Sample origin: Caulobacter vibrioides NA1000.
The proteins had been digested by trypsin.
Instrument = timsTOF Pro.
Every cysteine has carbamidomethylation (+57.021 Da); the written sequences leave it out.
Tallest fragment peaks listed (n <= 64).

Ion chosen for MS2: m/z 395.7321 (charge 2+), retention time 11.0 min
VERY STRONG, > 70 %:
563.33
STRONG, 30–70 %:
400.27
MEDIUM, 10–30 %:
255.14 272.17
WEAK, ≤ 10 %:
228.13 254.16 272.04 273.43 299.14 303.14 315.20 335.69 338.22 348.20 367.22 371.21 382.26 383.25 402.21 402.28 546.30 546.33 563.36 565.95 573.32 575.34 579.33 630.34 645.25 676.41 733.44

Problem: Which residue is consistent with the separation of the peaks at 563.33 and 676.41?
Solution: Difference 113.08, in line with leucine or isoleucine (L/I) (residue mass 113.08).

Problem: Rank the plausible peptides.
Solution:
1. GGLYKPR [almost certain, 99%]

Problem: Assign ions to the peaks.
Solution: 254.16 is y2-H2O+, 255.14 is y2-NH3+, 272.17 is y2+, 367.22 is y6++, 382.26 is y3-H2O+, 383.25 is y3-NH3+, 400.27 is y3+, 546.30 is y4-NH3+, 563.33 is y4+, 676.41 is y5+, 733.44 is y6+